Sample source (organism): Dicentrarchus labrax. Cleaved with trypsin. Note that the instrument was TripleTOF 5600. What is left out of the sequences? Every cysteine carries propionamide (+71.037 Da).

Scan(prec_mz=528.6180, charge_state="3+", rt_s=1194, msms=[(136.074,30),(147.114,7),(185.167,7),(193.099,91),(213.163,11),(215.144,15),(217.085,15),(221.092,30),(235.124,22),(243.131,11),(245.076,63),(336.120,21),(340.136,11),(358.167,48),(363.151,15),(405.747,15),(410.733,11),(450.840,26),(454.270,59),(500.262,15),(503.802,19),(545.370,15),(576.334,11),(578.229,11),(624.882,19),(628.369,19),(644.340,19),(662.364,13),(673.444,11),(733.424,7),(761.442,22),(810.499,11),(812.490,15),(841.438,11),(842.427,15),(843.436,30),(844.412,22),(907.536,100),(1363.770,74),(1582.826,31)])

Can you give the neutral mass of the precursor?
Evaluating 3 × (m/z − 1.00728) gives 1582.832 Da.

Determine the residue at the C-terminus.
K (lysine).

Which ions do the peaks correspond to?
147.114 is y1 +K, 545.370 is y5, 810.499 is y7 +HQ, 405.747 is y7²⁺, 907.536 is y8 +P, 454.270 is y8²⁺, 503.802 is y9²⁺ +V, 1363.770 is y12 +DEL, 221.092 is b2 +GY, 336.120 is b3 +D, 193.099 is a2, 245.076 is int(DE), 662.364 is int(PHQISV), 136.074 is imm(Y)

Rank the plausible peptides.
1. GYDELVPHQISVVK, confident

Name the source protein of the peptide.
Glycogen debranching enzyme (agla, A0A8C4DB78), residues 667 to 680.

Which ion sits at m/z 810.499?
m/z: 810.499 | Ion: y7 | Description: the last 7 residues (HQISVVK), charge 1+